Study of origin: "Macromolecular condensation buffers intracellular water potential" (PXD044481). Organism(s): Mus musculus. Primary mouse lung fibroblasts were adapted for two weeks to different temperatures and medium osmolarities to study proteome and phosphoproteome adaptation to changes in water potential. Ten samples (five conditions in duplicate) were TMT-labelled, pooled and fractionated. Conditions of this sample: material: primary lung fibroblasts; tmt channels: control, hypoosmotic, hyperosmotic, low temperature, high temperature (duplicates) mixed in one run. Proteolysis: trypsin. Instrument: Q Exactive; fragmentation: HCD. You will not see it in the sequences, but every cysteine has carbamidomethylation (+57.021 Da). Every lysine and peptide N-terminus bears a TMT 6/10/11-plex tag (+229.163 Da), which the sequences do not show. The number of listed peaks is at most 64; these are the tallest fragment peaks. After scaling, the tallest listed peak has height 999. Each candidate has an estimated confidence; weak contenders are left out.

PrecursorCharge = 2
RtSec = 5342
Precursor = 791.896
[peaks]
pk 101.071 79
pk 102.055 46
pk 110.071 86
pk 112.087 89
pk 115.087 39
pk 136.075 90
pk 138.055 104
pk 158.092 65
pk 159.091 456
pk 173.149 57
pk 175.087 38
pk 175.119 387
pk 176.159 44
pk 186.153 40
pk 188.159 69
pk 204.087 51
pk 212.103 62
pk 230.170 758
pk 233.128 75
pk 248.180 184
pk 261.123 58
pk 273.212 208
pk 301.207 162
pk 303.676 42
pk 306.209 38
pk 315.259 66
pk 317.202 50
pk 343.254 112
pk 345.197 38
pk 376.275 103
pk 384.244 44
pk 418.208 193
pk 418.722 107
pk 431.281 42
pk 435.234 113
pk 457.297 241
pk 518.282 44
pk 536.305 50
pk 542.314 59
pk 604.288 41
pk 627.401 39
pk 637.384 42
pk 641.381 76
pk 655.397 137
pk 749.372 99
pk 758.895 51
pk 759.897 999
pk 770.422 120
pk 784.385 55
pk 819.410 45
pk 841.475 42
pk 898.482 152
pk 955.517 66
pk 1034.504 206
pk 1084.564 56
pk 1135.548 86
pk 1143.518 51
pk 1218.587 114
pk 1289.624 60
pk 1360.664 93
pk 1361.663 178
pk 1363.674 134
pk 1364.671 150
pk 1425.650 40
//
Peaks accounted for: 101.071: imm Q; 102.055: imm E; 112.087: imm R-NH3; 136.075: imm Y; 158.092: y1-NH3; 159.091: imm W; 175.119: y1; 230.170: intact tag; 273.212: a1; 301.207: b1; 384.244: b2-CH4SO; 418.208: y3-NH3; 435.234: y3; 542.314: b4-CH4SO; 604.288: y4-NH3; 641.381: b5-CH4SO; 749.372: y5; 759.897: precursor-CH4SO^2; 770.422: b6-CH4SO; 898.482: b7-CH4SO; 1034.504: y8; 1084.564: b8-CH4SO; 1135.548: y9; 1218.587: y10-CH4SO
Matches:
1. AM(+15.99)TGVEQWPYR [0.99]
Mods: oxidation on M2; Molecular formula: C68[13C]4H108N17[15N]O20S; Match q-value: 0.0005; Protein: T-complex protein 1 subunit gamma (Cct3, P80318); Species: Mus musculus; Neutral mass: 1581.777 Da; Residues whose order the peaks leave open: G4-E6, Q7-W8, P9-Y10